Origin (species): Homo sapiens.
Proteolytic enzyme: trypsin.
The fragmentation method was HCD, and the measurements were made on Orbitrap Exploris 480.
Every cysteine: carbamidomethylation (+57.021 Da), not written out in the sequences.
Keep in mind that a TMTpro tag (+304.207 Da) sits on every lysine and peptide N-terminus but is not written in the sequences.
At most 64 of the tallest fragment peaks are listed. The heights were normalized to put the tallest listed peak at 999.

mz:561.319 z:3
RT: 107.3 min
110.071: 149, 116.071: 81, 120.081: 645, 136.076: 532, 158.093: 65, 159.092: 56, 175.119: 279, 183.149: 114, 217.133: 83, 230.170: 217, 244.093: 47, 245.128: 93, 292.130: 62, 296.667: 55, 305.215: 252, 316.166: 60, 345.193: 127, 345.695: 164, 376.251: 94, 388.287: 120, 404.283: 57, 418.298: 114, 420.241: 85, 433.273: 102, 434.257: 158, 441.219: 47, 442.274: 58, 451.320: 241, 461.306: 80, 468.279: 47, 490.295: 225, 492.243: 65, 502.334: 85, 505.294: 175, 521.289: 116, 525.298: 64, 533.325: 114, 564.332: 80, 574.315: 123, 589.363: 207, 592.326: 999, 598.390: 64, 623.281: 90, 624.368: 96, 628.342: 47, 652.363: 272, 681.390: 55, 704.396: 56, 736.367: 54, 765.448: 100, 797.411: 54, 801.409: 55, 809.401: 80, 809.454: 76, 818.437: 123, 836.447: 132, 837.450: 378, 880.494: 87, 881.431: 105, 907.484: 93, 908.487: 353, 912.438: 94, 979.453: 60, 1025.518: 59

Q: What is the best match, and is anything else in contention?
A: EAFLVNSDLTLR, 98%

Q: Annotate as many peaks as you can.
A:
120.081,imm F
158.093,y1-NH3
175.119,y1
305.215,cleaved tag
434.257,b1
502.334,y4
505.294,b2
624.368,a3
652.363,b3
704.396,y6
765.448,b4
801.409,y7-NH3
818.437,y7

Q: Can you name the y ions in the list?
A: y1, y4, y6 and y7.

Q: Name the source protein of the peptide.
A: Origin recognition complex subunit 2 (ORC2, Q13416), residues 522 to 533.

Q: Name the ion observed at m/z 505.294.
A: m/z 505.294 is due to b2, that is, the first 2 residues (EA), charge 1+.